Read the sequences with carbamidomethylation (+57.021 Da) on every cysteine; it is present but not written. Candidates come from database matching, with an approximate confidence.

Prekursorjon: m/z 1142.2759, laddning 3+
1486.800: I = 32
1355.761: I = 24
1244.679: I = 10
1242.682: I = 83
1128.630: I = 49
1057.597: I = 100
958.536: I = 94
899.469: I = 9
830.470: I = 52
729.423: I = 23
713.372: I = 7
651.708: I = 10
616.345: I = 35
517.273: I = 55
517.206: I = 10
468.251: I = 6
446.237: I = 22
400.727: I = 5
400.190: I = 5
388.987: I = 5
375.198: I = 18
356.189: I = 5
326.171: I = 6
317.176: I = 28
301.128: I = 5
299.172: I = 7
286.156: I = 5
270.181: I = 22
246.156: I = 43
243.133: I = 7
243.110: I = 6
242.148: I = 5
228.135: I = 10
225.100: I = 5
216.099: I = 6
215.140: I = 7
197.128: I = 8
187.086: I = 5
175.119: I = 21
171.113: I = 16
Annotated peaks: {"175.12": "y1 +R", "246.16": "y2 +A", "375.20": "y3 +E", "446.24": "y4 +A", "517.27": "y5 +A", "616.35": "y6 +V", "729.42": "y7 +I", "830.47": "y8 +T", "958.54": "y9 +Q", "1057.60": "y10 +V", "1128.63": "y11 +A", "1242.68": "y12 +N", "1355.76": "y13 +L", "1486.80": "y14 +M", "171.11": "b2 +GI", "270.18": "b3 +V", "899.47": "b8", "197.13": "TL-H2O internal", "215.14": "TL internal", "216.10": "NT internal", "228.14": "NL internal", "242.15": "LQ internal", "243.11": "QN internal", "243.13": "LE internal", "286.16": "VW internal", "299.17": "LNA internal", "301.13": "WN internal", "517.21": "WNTD internal"}
Best hit: GIVWNTDLVETLELQNLMLNAVQTIVAAEAR - 99%
Chemical formula: C151H250N40O48S | Theoretical neutral mass: 3423.8072 Da | Precursor mass error: -0.4 ppm | Explained intensity: 89% | Bonds covered: 17 of 30 | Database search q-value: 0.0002 | Residues whose order the peaks leave open: G1-I2, W4-L8, V9-L17

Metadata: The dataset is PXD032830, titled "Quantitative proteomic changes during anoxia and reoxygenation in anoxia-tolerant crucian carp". Conditions of this sample: organism: Carassius carassius. The proteins underwent trypsin digestion. Source instrument: Q Exactive.